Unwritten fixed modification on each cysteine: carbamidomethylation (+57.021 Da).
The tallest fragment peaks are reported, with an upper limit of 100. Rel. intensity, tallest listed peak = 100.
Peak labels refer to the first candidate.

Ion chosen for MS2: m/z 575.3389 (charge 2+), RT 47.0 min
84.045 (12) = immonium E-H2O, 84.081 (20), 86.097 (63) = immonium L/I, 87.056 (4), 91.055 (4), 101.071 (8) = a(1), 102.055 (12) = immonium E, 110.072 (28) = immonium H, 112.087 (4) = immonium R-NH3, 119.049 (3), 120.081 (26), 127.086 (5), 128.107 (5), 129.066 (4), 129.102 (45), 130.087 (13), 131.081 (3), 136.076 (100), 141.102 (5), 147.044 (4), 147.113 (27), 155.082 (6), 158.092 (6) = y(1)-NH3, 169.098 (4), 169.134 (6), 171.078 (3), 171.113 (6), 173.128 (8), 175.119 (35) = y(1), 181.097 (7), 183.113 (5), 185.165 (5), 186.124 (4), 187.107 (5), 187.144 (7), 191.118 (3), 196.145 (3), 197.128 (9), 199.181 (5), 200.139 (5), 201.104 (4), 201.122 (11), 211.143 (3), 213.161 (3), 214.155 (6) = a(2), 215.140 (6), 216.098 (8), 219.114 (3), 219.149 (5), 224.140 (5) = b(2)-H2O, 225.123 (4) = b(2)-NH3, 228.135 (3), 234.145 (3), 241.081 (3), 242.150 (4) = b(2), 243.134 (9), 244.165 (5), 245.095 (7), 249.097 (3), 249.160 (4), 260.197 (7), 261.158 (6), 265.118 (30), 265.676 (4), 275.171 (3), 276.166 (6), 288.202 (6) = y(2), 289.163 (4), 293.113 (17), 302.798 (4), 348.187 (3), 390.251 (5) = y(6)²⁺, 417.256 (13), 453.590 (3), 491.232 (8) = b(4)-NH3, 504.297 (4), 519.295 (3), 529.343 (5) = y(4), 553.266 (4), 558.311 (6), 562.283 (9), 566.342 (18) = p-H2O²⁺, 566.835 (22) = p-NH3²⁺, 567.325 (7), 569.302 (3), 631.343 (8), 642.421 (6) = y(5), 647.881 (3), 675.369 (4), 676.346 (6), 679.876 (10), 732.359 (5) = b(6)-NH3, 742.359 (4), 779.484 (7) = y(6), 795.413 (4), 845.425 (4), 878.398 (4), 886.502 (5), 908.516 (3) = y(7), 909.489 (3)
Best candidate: QLEHLQLLR
Confidence: 0.99
PTMs: none
Elemental formula: C51H88N16O14
Mass error: -2.9 ppm
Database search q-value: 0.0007
Organism: Mus musculus
Neutral mass: 1148.663 Da
Residues the ladder does not order: Q1-L2, Q6-L7

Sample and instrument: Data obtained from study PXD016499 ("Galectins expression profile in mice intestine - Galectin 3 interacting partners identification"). The sample was obtained from Mus musculus. Sample conditions: strain: C57BL/6; material: jejunum enterocytes. enzyme=trypsin. Fragmentation was done with HCD.